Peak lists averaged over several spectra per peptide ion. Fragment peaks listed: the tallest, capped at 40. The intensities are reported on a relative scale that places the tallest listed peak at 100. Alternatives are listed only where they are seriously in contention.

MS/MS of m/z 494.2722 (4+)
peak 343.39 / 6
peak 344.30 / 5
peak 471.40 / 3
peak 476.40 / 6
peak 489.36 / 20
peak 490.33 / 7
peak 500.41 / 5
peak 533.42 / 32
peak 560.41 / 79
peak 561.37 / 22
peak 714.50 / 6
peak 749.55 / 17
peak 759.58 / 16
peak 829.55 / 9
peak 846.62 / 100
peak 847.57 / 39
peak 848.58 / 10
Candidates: {"FRGAGAPGDSLVPHLQPVR": 0.90}
Modifications: none
Molecular formula: C88H140N28O24
Theoretical neutral mass: 1973.0595 Da
Intensity explained: 81%
Backbone bonds with an ion: 5 of 18
Order not shown by the fragments: F1-G5, P7-G8, D9-V12, H14-R19
What each peak is: 846.62 y7, 560.41 b6, 847.57 y7 iso1, 561.37 b6 iso1, 489.36 b5, 749.55 y6, 829.55 b9 or y7-NH3, 490.33 b5 iso1, 714.50 b8, 343.39 b3-H2O, 471.40 b5-H2O

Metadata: Sample: Zea mays. Fragmentation method: HCD. Fragment masses are of low resolution, good to about 0.5 m/z.